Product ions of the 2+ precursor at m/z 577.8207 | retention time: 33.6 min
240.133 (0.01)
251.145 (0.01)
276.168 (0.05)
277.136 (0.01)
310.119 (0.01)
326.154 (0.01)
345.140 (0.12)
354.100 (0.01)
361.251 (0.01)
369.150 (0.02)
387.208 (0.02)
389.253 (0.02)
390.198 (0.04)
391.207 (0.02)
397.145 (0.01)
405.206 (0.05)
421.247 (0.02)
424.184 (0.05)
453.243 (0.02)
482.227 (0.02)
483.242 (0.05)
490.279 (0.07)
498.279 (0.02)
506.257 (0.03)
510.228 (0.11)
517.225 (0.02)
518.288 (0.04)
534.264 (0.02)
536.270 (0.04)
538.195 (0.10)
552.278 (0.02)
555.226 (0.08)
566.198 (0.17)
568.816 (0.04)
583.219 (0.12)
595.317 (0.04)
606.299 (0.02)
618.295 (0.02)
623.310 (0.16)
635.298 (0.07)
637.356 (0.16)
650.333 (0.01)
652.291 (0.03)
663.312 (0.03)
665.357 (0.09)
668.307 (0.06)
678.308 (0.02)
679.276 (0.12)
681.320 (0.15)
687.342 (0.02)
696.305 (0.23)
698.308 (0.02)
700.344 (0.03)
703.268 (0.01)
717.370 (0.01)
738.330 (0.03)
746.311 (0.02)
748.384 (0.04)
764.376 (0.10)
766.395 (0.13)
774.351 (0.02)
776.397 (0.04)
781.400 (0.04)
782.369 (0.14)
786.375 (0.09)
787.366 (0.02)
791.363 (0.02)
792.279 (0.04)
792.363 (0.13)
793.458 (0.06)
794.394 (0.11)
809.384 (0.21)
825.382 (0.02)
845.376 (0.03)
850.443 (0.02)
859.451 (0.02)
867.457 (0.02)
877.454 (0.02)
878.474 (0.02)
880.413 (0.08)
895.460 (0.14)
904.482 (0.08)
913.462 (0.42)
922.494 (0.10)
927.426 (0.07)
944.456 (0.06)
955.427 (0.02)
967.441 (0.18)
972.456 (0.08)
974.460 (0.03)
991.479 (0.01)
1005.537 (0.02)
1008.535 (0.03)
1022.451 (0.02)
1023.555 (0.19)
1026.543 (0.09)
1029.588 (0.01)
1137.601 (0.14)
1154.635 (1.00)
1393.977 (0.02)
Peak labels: b4-NH3²⁺ (251.145) | a3 (361.251) | b3 (389.253) | internal-IFE (390.198) | internal-IFE M+1 (391.207) | internal-EFK (405.206) | internal-FEF (424.184) | b7-NH3²⁺ (453.243) | y4 (490.279) | internal-FKET (506.257) | b4 (518.288) | internal-FEFK (552.278) | p-H2O²⁺ (568.816) | y5 (637.356) | b5 (665.357) | y6-H2O (748.384) | y6 (766.395) | b6 (793.458) | y7-H2O (895.460) | b7-H2O (904.482) | y7 (913.462) | b7 (922.494) | b8-H2O (1005.537) | y8-H2O (1008.535) | b8 (1023.555) | y8 (1026.543) | p (1154.635)
Best hit: KIFEFKETL (prob. 99%)
Modifications: none; Molecular formula: C56H87N11O15; Share of listed intensity explained: 43%; Backbone bonds with an ion: 8 of 8; Order not fixed by the main ion series: none
Apparently also in the isolation window: WSDGHLIYY (2+), giving y2 (345.140) | b5 (583.219) | b6 (696.305) | b7 (809.384) | y7 (880.413) | y8 (967.441) | b8 (972.456)

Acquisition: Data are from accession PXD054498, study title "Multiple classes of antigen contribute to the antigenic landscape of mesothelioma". The sample material stems from Homo sapiens. The sample: material: pleural effusion cells; clinical group: epithelioid malignant pleural mesothelioma; extract: HLA class I peptides (W6/32 immunoprecipitation). No protease step here; the peptides were measured undigested. Analysis was carried out on Bruker Daltonics timsTOF series.